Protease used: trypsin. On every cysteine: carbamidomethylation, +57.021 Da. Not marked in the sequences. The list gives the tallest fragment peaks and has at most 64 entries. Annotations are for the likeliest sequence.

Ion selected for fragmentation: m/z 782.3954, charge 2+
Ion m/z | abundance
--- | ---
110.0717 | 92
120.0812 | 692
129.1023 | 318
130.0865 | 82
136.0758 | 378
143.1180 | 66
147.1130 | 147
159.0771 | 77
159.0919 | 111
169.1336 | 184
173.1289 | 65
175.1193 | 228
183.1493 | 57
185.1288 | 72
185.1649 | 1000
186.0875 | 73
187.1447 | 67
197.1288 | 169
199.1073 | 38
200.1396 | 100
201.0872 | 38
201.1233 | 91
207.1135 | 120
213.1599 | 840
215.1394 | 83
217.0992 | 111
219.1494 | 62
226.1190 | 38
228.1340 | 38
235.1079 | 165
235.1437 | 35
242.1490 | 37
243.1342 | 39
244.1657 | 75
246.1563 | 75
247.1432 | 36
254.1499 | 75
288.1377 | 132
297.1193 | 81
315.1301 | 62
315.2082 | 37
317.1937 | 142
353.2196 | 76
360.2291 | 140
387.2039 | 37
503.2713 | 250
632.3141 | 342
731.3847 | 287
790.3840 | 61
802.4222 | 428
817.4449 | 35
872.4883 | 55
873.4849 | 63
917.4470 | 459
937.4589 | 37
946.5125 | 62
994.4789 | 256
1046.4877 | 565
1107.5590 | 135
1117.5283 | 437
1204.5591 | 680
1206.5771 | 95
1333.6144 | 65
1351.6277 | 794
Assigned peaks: 175.1193 -> y1 +R; 246.1563 -> y2 +A; 317.1937 -> y3 +A; 503.2713 -> y4 +W; 632.3141 -> y5 +E; 731.3847 -> y6 +V; 802.4222 -> y7 +A; 917.4470 -> y8 +D; 1046.4877 -> y9 +E; 1117.5283 -> y10 +A; 1204.5591 -> y11 +S; 1351.6277 -> y12 +F; 213.1599 -> b2 +IV; 360.2291 -> b3 +F; 1333.6144 -> y12-H2O; 185.1649 -> a2; 159.0771 -> internal SA; 201.0872 -> internal AE; 207.1135 -> internal FS-CO; 217.0992 -> internal FS-H2O; 219.1494 -> internal VF-CO; 235.1079 -> internal FS; 247.1432 -> internal VF; 120.0812 -> imm F; 159.0919 -> imm W
Best candidate: IVFSAEDAVEWAAR (0.99)
Error: +2.1 ppm
Matched intensity: 69%
Bond coverage: 12 of 13
Precursor neutral mass: 1562.776 Da
Order taken from the database: I1-V2